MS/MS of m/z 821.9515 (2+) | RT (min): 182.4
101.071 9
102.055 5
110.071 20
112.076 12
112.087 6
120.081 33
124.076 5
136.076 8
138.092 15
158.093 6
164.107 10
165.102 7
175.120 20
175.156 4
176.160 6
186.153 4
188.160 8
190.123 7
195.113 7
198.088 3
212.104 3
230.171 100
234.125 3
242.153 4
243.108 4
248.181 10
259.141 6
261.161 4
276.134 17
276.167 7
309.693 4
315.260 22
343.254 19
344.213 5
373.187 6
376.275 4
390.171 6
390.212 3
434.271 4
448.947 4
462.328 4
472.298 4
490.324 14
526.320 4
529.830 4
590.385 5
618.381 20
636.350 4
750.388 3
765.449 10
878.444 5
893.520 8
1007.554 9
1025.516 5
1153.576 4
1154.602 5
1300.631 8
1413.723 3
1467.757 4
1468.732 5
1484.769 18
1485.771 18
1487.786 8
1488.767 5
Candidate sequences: {"(tmt)-IFQFQNFVNTR": "99%"}
Modifications: a TMT 6/10/11-plex tag on the N-terminus
Chemical formula: C74[13C]4H116N19[15N]O19
Explained intensity: 56%
Source protein: Pre-rRNA-processing protein TSR1 homolog (Tsr1, Q5SWD9)
Position in protein: 526-536
Residues the ladder does not order: none
Interpreted peaks:
* 101.071 = Q immonium
* 112.087 = R-NH3 immonium
* 120.081 = F immonium
* 158.093 = y1-NH3
* 175.120 = y1
* 230.171 = cleaved tag
* 259.141 = y2-NH3
* 276.167 = y2
* 315.260 = a1
* 343.254 = b1
* 373.187 = y3-NH3
* 390.212 = y3
* 462.328 = a2
* 490.324 = b2
* 590.385 = a3
* 618.381 = b3
* 636.350 = y5
* 750.388 = y6
* 765.449 = b4
* 878.444 = y7
* 893.520 = b5
* 1007.554 = b6
* 1025.516 = y8
* 1153.576 = y9
* 1154.602 = b7
* 1300.631 = y10

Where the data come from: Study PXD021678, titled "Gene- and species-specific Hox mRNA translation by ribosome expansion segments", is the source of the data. Organism(s): Mus musculus. The sample: strain: C3H/10T1/2; material: cell lysate; extract: 4xS1m aptamer RNA pulldown, RNase A eluate. Proteolysis was carried out with trypsin. Fragmentation was carried out by HCD, with LTQ Orbitrap Elite as the instrument.